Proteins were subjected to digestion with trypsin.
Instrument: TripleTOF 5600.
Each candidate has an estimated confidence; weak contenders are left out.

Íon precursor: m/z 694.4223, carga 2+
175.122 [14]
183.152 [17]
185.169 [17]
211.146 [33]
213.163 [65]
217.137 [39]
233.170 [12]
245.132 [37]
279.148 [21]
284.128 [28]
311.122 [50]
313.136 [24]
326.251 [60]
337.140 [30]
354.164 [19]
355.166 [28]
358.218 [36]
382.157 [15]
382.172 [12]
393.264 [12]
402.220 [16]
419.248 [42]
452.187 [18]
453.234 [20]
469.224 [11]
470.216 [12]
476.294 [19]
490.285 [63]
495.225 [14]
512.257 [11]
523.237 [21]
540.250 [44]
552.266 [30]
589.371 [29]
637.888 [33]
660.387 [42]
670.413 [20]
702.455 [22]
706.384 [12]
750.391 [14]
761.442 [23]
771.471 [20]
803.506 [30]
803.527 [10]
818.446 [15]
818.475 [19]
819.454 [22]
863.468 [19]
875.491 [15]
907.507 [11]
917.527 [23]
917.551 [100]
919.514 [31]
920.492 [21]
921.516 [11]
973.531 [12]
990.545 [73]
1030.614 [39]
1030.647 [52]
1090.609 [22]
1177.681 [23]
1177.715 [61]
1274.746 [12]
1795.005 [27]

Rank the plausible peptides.
LPFINTILSTLR
Chance of being right: 99%

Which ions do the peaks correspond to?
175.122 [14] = y1
183.152 [17] = a2
185.169 [17] = ?
211.146 [33] = b2
213.163 [65] = ?
217.137 [39] = ?
233.170 [12] = ?
245.132 [37] = ?
279.148 [21] = ?
284.128 [28] = ?
311.122 [50] = ?
313.136 [24] = ?
326.251 [60] = ?
337.140 [30] = ?
354.164 [19] = ?
355.166 [28] = ?
358.218 [36] = b3
382.157 [15] = ?
382.172 [12] = ?
393.264 [12] = ?
402.220 [16] = ?
419.248 [42] = ?
452.187 [18] = ?
453.234 [20] = ?
469.224 [11] = ?
470.216 [12] = ?
476.294 [19] = y4
490.285 [63] = ?
495.225 [14] = ?
512.257 [11] = ?
523.237 [21] = ?
540.250 [44] = ?
552.266 [30] = ?
589.371 [29] = y5
637.888 [33] = y11^2+
660.387 [42] = ?
670.413 [20] = ?
702.455 [22] = y6
706.384 [12] = ?
750.391 [14] = ?
761.442 [23] = ?
771.471 [20] = ?
803.506 [30] = y7
803.527 [10] = ?
818.446 [15] = ?
818.475 [19] = ?
819.454 [22] = ?
863.468 [19] = ?
875.491 [15] = ?
907.507 [11] = ?
917.527 [23] = ?
917.551 [100] = y8
919.514 [31] = ?
920.492 [21] = ?
921.516 [11] = ?
973.531 [12] = ?
990.545 [73] = ?
1030.614 [39] = y9
1030.647 [52] = ?
1090.609 [22] = ?
1177.681 [23] = y10
1177.715 [61] = ?
1274.746 [12] = y11
1795.005 [27] = ?

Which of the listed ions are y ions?
y1, y4, y5, y6, y7, y8, y9, y10 and y11.

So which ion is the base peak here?
Ion: y8. m/z: 917.551. Corresponds to the last 8 residues (NTILSTLR), charge 1+.

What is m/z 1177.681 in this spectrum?
Peak at m/z 1177.681, assigned y10: the last 10 residues (FINTILSTLR), charge 1+.